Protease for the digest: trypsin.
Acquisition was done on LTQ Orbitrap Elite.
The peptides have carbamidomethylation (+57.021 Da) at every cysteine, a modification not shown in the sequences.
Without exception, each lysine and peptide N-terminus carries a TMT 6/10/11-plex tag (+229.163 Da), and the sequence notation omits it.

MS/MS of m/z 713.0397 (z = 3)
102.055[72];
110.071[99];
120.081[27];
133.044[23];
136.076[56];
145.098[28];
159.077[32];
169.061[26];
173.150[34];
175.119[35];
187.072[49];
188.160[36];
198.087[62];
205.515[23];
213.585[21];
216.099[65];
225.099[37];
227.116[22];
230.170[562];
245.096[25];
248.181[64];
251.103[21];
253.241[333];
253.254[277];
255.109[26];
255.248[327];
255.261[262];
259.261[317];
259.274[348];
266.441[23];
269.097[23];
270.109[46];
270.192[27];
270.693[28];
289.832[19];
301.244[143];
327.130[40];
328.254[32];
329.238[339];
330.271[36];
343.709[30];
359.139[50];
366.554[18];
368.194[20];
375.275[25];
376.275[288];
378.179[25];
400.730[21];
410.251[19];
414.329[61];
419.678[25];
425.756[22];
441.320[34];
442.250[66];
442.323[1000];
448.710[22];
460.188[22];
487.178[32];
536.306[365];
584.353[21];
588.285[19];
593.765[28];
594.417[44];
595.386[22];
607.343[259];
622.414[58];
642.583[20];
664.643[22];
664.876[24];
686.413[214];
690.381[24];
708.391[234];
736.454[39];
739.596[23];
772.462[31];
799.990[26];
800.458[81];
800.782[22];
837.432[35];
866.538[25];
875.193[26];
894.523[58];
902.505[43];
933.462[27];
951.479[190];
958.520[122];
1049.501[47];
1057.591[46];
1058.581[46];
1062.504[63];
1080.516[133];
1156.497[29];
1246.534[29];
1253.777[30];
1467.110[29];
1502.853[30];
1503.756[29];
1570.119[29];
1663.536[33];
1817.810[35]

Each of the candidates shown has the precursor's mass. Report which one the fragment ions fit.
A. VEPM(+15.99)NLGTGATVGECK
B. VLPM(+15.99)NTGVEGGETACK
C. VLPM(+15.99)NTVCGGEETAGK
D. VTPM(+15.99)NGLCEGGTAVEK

Select B (VLPM(+15.99)NTGVEGGETACK).

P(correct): 99%
Peak assignments: 102.06 = imm. E, 133.04 = imm. C(cam), 159.08 = TG internal, 169.06 = EG-H2O internal, 187.07 = EG internal, 198.09 = NT-H2O internal, 216.10 = NT internal, 230.17 = tag ion, 245.10 = PM(+15.99) internal, 301.24 = a1, 329.24 = b1, 359.14 = PM(+15.99)N internal, 376.28 = y1, 414.33 = a2, 442.32 = b2, 460.19 = PM(+15.99)NT internal, 536.31 = y2, 607.34 = y3, 622.41 = b4-CH4SO, 686.41 = b4, 690.38 = y4-H2O, 708.39 = y4, 736.45 = b5-CH4SO, 772.46 = a5, 800.46 = b5, 837.43 = y5, 894.52 = b7-CH4SO, 933.46 = y7-H2O, 951.48 = y7, 958.52 = b7, 1057.59 = b8, 1062.50 = y8-H2O, 1080.52 = y8